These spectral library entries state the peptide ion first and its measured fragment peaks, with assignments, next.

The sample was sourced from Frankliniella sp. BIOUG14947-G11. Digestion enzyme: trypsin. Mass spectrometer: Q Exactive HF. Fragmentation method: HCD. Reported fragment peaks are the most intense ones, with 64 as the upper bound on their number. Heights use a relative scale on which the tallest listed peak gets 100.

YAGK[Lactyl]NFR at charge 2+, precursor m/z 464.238
119.049 [3]
120.081 [2] immonium F
136.076 [94] immonium Y
140.582 [2]
141.146 [1]
147.044 [2]
149.044 [4]
156.102 [12]
158.964 [3]
159.794 [2]
162.091 [2]
167.055 [5]
169.052 [2]
174.976 [2]
175.119 [6] y1
176.456 [2]
192.944 [2]
207.112 [56] a2
223.063 [3]
235.107 [21] b2
258.144 [2] internal GK[Lactyl]
271.185 [2]
273.574 [1]
301.002 [7]
318.675 [3] y4++
322.186 [3] y2
342.017 [2]
343.015 [7]
347.187 [4] y5++
359.027 [15]
360.028 [16]
361.025 [84]
369.850 [2]
382.705 [6] y6++
419.204 [3] y3-NH3
429.088 [3]
431.086 [57]
436.229 [13] y3
447.118 [10]
594.931 [2]
636.344 [8] y4
676.343 [2] y5-NH3
693.366 [100] y5
693.418 [1]
764.403 [50] y6
How sure: 0.90

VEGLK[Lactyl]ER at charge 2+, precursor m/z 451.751
110.071 [16]
116.045 [4]
120.081 [26]
129.102 [21]
130.086 [7]
136.076 [14]
140.143 [20]
143.081 [3]
143.118 [6]
147.112 [10]
156.076 [10]
156.102 [23]
159.076 [4]
172.097 [11]
173.128 [7]
173.352 [4]
175.119 [24] y1
183.112 [5]
185.093 [4]
201.123 [49] a2
213.170 [5]
229.118 [24] b2
235.143 [4]
237.123 [19]
267.148 [8]
276.484 [3]
286.008 [4]
286.140 [6] b3
300.996 [8]
301.013 [5]
304.161 [7] y2
356.070 [13]
363.024 [6]
364.023 [6]
388.841 [4]
416.037 [3]
423.746 [4]
426.138 [4]
487.251 [4] y3-NH3
494.909 [4]
504.276 [18] y3
532.790 [6]
606.318 [5]
607.321 [12]
617.355 [7] y4
642.328 [6]
673.415 [4]
674.381 [100] y5
754.385 [5]
785.409 [8] y6-H2O
803.425 [30] y6
838.453 [5]
How sure: 0.90

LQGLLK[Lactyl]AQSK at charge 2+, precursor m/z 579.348
110.071 [61]
115.087 [17]
120.081 [42]
129.102 [22] y1-H2O
130.086 [8] y1-NH3
131.118 [35]
136.076 [20]
141.065 [12]
143.082 [12]
143.118 [100]
147.113 [17] y1
149.045 [11]
156.076 [8]
156.102 [28]
158.092 [46]
167.055 [23]
171.112 [16]
172.097 [33]
173.128 [8]
181.108 [9]
183.149 [12]
186.087 [26]
204.134 [15]
225.123 [21] b2-NH3
234.145 [20] y2
239.094 [16]
242.149 [34] b2
285.009 [10]
299.061 [12]
299.171 [19] b3
300.999 [10]
333.155 [16]
351.201 [12]
355.069 [23]
357.066 [35]
359.029 [9]
375.078 [8]
392.213 [10]
418.994 [16]
420.991 [8]
433.238 [20] y4
475.002 [19]
479.200 [13]
480.761 [13]
493.013 [14]
513.799 [15] y9-H2O++
561.825 [15]
567.313 [9]
567.774 [8]
615.349 [9] y5-H2O
633.356 [21] y5
696.354 [18]
718.354 [10]
718.858 [17]
746.440 [31] y6
764.873 [13]
773.877 [46]
807.389 [13]
824.405 [22]
846.515 [10]
916.545 [90] y8
971.481 [36]
1027.578 [8] y9-NH3
1052.499 [16]
How sure: 0.90